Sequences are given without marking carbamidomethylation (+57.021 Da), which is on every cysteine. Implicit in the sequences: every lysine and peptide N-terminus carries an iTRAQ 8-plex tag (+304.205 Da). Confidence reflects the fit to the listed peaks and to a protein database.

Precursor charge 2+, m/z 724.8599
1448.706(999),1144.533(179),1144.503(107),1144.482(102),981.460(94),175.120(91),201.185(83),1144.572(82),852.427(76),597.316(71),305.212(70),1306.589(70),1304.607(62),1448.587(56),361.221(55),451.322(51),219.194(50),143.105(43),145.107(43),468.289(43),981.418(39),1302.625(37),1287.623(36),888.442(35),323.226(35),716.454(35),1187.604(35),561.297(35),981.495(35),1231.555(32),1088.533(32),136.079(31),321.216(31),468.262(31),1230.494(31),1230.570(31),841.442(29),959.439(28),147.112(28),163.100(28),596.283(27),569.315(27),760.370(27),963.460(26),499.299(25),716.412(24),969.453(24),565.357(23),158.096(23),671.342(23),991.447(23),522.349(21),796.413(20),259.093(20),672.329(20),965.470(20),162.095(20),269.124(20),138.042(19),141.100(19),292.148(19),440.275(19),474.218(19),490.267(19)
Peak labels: y1 +R (175.120), y3 +VS (361.221), y4 +E (490.267), y5 +A (561.297), y7 +YQ (852.427), y8 +E (981.460), b2 +YE (597.316), b3 +Y (760.370), b4 +Q (888.442), b6 +AE (1088.533), b7 +V (1187.604), y1-NH3 (158.096), y6-H2O (671.342), y6-NH3 (672.329), y8-H2O (963.460), a1 (440.275), a2 (569.315), imm. Y (136.079), cleaved tag (305.212)
Match: YEYQAEVSR
Certainty: 99%
Mods: only the fixed ones | Intensity explained: 22% | Measured neutral mass: 1447.705 Da

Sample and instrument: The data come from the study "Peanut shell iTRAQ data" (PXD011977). The biological source of the sample is Arachis hypogaea. Experimental condition: run type: fraction series; material: shell; extract: high-pH reversed-phase peptide fraction; itraq channels: mixed treatment conditions. Cleavage enzyme: trypsin. Note that the instrument was TripleTOF 5600.